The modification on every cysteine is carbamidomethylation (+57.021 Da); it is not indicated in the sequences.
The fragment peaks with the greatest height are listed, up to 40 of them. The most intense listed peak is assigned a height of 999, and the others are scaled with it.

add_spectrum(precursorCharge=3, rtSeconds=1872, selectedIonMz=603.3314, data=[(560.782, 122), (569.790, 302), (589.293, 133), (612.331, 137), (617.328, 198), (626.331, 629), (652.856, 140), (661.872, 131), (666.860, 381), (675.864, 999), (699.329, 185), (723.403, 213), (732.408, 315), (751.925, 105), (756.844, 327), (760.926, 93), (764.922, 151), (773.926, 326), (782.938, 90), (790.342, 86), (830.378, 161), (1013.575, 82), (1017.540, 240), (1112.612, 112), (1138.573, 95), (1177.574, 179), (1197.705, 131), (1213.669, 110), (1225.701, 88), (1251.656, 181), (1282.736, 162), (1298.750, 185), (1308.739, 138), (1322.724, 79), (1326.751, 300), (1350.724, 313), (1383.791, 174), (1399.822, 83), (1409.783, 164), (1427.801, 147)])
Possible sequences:
* HTEALFGRPEIVITPQ | likely
Neutral mass: 1806.972 Da
Annotation:
b10-H2O++	560.782
b10++	569.790
b11-H2O++	617.328
b11++	626.331
b12-H2O++	666.860
b12++	675.864
b13-H2O++	723.403
b13++	732.408
b14-H2O++	773.926
b14++	782.938
b10	1138.573
b11	1251.656
a12	1322.724
b12	1350.724

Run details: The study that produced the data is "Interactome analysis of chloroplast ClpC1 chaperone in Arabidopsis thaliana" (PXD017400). The sample is from Arabidopsis thaliana. Strep-Tactin XT affinity purification, SDS-PAGE, 6 gel slices per lane, in-gel trypsin digestion, nanoLC C18 100 min gradient, Q Exactive data-dependent MS/MS. Sample details: material: rosette leaf, StrepTactin affinity eluate. Peptides were generated by digestion with trypsin. The mass spectrometer was Q Exactive.